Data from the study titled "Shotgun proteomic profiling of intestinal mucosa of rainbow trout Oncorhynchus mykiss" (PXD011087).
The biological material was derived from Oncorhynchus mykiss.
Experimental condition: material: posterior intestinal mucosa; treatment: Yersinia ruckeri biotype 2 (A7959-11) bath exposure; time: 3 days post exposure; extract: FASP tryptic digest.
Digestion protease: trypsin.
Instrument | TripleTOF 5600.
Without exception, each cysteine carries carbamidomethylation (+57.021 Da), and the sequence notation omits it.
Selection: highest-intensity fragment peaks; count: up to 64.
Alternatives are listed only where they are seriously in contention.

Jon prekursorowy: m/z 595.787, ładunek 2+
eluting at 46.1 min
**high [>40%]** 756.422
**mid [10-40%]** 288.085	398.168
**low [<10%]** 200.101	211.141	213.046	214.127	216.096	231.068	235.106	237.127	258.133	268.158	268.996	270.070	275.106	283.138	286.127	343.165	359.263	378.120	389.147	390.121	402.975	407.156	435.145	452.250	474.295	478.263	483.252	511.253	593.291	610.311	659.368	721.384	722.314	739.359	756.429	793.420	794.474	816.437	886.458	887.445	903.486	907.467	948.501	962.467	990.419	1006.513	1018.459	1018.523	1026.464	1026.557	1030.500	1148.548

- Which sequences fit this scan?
  GDDFPANDIVK [0.99]

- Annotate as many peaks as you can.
  270.070 (b3-H2O), 283.138 (internal PAN), 288.085 (b3), 359.263 (y3), 398.168 (internal PAND), 407.156 (a4), 435.145 (b4), 452.250 (y8++), 474.295 (y4), 511.253 (internal PANDI), 659.368 (y6), 756.422 (y7), 886.458 (y8-NH3), 903.486 (y8), 1018.523 (y9), 1026.464 (b10-H2O)

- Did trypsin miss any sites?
  Missed sites: 0.